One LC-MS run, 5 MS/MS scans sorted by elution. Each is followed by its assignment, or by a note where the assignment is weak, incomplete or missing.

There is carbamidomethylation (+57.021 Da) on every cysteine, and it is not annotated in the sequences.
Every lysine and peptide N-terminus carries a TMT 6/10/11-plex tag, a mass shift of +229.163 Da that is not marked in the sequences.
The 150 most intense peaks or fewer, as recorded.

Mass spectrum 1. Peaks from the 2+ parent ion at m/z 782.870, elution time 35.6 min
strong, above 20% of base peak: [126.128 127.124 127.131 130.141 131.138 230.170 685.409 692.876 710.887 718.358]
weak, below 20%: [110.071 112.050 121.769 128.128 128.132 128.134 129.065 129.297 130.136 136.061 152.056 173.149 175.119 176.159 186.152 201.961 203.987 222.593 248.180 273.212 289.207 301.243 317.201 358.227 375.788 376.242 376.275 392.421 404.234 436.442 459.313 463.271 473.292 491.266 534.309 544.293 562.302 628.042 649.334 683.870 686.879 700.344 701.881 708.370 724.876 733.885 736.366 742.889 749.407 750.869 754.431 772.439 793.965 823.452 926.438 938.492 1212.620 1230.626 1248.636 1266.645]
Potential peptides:
- SSSASS(+79.97)PEM(+15.99)K, 98%
Observed mass: 1563.725 Da
Interpreted peaks:
y1 376.28
y4 749.41
b1 317.20
b2 404.23
b3 491.27
b4 562.30
b5 649.33
y2-CH4SO 459.31
y4-CH4SO 685.41
b4-H2O 544.29
b6-H3PO4 718.36
a1 289.21
a2 376.24
a3 463.27
a4 534.31
parent-H3PO4++ 733.89
parent-CH4SO++ 750.87
tag ion 230.17
reporter 126.13
reporter 127.12
reporter 127.13
reporter 128.13
reporter 128.13
reporter 128.13
reporter 130.14
reporter 130.14
reporter 131.14

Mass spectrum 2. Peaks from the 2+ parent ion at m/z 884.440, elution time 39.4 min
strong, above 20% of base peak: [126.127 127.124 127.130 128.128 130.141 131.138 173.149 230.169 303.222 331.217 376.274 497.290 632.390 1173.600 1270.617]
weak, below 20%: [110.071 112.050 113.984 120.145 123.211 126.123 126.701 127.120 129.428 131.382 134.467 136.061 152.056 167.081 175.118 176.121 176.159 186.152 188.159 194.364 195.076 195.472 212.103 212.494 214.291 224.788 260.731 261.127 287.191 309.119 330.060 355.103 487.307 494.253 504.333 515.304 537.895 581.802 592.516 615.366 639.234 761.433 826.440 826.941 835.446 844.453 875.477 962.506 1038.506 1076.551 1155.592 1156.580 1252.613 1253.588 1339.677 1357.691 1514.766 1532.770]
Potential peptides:
- TPS(+79.97)PNSNEQQK, 98%
Observed mass: 1766.865 Da
Interpreted peaks:
y1 376.27
y2 504.33
y3 632.39
y4 761.43
y5 875.48
y6 962.51
y7 1076.55
y8 1173.60
b1 331.22
y2-NH3 487.31
y3-NH3 615.37
y8-H2O 1155.59
y8-NH3 1156.58
y10-H3PO4 1339.68
b3-H3PO4 497.29
b8-H3PO4 1038.51
a1 303.22
parent-H3PO4++ 835.45
int. PN 212.10
tag ion 230.17
reporter 126.12
reporter 126.13
reporter 127.12
reporter 127.12
reporter 127.13
reporter 128.13
reporter 130.14
reporter 131.14

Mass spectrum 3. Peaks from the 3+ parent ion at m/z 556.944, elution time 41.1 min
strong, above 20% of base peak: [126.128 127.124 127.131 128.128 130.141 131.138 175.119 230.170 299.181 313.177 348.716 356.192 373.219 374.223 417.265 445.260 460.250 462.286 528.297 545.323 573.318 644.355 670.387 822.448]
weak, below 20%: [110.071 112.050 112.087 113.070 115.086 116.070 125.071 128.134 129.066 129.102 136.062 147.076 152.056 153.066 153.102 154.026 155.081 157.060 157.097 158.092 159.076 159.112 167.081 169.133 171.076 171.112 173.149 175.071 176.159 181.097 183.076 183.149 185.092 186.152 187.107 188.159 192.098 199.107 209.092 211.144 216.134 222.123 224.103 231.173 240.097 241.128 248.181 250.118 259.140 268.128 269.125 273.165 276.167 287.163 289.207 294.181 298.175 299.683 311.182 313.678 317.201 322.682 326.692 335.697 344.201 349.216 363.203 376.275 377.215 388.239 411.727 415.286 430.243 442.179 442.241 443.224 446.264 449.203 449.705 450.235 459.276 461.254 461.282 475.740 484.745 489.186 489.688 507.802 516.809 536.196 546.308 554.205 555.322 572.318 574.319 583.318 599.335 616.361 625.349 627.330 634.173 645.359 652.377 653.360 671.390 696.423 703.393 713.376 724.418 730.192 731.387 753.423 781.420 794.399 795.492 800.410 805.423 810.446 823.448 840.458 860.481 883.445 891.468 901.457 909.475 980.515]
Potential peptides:
- SGAQASST(+79.97)PLSPTR, 98%
Observed mass: 1667.810 Da
Interpreted peaks:
y1 175.12
y2 276.17
y3 373.22
y4 460.25
y6 670.39
y6++ 335.70
b1 317.20
b2 374.22
b3 445.26
b4 573.32
b5 644.36
b6 731.39
y1-NH3 158.09
y2-NH3 259.14
y3-NH3 356.19
y4-H2O 442.24
y4-NH3 443.22
y5-H2O 555.32
y6-H2O 652.38
y6-NH3 653.36
y6-H2O++ 326.69
y7-H3PO4 753.42
y7-H3PO4++ 377.22
y8-H3PO4 840.46
b5-NH3 627.33
b6-H2O 713.38
b7-H2O 800.41
b8-H3PO4 901.46
a1 289.21
a3 417.27
a4 545.32
a5 616.36
a6 703.39
int. GA 129.07
int. SS-CO 147.08
int. SS-H2O 157.06
int. SP-CO 157.10
int. AS 159.08
int. SP-H2O 167.08
int. PT-CO 171.11
int. SS 175.07
int. PT-H2O 181.10
int. PL-CO 183.15
int. SP 185.09
int. PT 199.11
int. PL 211.14
int. PLS 298.18
imm. R-NH3 112.09
tag ion 230.17
reporter 126.13
reporter 127.12
reporter 127.13
reporter 128.13
reporter 128.13
reporter 130.14
reporter 131.14
tag ion iso1 231.17
b3 iso1 446.26
y4 iso1 461.25
b4 iso1 574.32
b5 iso1 645.36
y6 iso1 671.39

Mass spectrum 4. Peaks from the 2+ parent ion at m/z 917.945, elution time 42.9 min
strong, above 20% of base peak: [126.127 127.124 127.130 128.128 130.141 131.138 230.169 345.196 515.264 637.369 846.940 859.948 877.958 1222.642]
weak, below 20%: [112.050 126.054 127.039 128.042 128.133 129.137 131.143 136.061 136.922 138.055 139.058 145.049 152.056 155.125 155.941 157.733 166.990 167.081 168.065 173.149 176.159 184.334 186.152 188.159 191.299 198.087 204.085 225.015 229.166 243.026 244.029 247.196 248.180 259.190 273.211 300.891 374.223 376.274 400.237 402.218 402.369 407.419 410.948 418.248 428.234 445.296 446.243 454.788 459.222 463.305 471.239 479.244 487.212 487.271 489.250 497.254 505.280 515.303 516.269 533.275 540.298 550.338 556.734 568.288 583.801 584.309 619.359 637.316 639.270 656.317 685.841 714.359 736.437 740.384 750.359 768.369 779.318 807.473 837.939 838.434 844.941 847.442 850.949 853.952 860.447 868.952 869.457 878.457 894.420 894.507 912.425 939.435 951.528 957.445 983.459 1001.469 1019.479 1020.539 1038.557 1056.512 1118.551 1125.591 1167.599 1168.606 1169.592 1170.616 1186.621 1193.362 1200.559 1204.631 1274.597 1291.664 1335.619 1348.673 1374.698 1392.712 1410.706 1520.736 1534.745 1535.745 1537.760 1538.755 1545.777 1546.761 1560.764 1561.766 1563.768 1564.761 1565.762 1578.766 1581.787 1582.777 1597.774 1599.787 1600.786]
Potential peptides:
- DTS(+79.97)PSSGSAVSSSK, 98%
Observed mass: 1833.875 Da
Interpreted peaks:
y1 376.27
y2 463.31
y3 550.34
y4 637.37
y5 736.44
y6 807.47
y7 894.51
y8 951.53
y9 1038.56
y10 1125.59
y11 1222.64
b1 345.20
b2 446.24
y2-H2O 445.30
y4-H2O 619.36
y9-H2O 1020.54
y11-H2O 1204.63
y12-H3PO4 1291.66
y13-H3PO4 1392.71
b2-H2O 428.23
b3-H3PO4 515.26
b5-H2O 779.32
b9-H3PO4 1001.47
b12-H3PO4 1274.60
a2 418.25
parent-H3PO4++ 868.95
int. PSSGSA 487.21
tag ion 230.17
reporter 126.13
reporter 127.12
reporter 127.13
reporter 128.13
reporter 128.13
reporter 129.14
reporter 130.14
reporter 131.14
reporter 131.14
b3-H3PO4 iso1 516.27
parent-H3PO4++ iso1 869.46

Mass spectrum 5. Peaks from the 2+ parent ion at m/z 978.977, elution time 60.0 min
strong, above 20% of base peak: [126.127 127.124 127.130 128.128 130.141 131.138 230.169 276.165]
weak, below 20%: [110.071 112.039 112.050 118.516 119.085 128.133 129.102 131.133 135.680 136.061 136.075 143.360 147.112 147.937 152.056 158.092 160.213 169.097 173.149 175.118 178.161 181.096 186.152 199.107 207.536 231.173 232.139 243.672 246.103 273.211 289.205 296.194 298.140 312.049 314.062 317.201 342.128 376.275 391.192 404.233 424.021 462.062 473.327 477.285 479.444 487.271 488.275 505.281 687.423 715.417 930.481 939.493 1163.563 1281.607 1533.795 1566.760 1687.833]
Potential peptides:
- SSTPLPT(+79.97)ISSSAENTR, 20%
- SSTPLPTIS(+79.97)SSAENTR, 20%
- SSTPLPTISS(+79.97)SAENTR, 20%
- SSTPLPTISSS(+79.97)AENTR, 15%
Observed mass: 1955.939 Da
Interpreted peaks (first sequence):
y1 175.12
y2 276.17
b1 317.20
b2 404.23
b3 505.28
b5 715.42
y1-NH3 158.09
b3-H2O 487.27
a1 289.21
a3 477.29
a5 687.42
tag ion 230.17
reporter 126.13
reporter 127.12
reporter 127.13
reporter 128.13
reporter 128.13
reporter 130.14
reporter 131.13
reporter 131.14
tag ion iso1 231.17
b3-H2O iso1 488.28

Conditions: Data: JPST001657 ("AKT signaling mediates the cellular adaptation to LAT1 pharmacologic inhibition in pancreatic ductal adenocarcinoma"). This sample is of Homo sapiens origin. The proteins underwent trypsin digestion. Mass spectrometer: Q Exactive.